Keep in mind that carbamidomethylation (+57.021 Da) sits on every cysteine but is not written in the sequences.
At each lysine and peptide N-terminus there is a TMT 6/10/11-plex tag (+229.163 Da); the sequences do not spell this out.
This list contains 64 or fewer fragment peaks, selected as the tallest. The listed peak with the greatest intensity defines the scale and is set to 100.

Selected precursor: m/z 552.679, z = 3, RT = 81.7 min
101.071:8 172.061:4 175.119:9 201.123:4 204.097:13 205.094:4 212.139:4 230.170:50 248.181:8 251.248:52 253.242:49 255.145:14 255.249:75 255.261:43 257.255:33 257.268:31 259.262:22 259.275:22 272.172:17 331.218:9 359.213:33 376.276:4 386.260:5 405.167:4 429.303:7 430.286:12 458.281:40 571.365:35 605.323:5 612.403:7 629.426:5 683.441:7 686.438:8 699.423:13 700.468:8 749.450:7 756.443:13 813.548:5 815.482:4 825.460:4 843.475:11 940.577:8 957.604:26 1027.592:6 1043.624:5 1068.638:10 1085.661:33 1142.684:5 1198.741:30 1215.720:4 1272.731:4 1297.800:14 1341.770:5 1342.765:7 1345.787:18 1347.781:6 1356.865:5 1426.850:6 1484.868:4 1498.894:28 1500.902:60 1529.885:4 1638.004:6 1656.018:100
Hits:
1) EVLQGSLAKPR (99%)
Molecular formula: C68[13C]8H132N18[15N]2O20 | Explained intensity: 47% | Bond coverage: 10 of 10 | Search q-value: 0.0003 | Protein: Ribosomal protein (A0A3Q2CH23) | Observed mass: 1655.015 Da | Residues whose order the peaks leave open: none
Annotated peaks:
101.071 → immonium Q
175.119 → y1
230.170 → cleaved tag
255.145 → y2-NH3
272.172 → y2
331.218 → a1
359.213 → b1
430.286 → a2
458.281 → b2
571.365 → b3
612.403 → y3-NH3
629.426 → y3
683.441 → y4-NH3
699.423 → b4
700.468 → y4
756.443 → b5
813.548 → y5
815.482 → a6
825.460 → b6-H2O
843.475 → b6
940.577 → y7-NH3
957.604 → y7
1027.592 → b8
1068.638 → y8-NH3
1085.661 → y8
1198.741 → y9
1656.018 → p

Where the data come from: The sample was taken from Cyprinodon variegatus. The sample: run type: fraction series; material: liver; sex: male; TMT mix: 5 ethinyl estradiol 100 ng/L pools and 5 solvent control (DMSO) pools; time: 7 days exposure. Protease used: trypsin. Instrument for these spectra: LTQ Orbitrap Elite.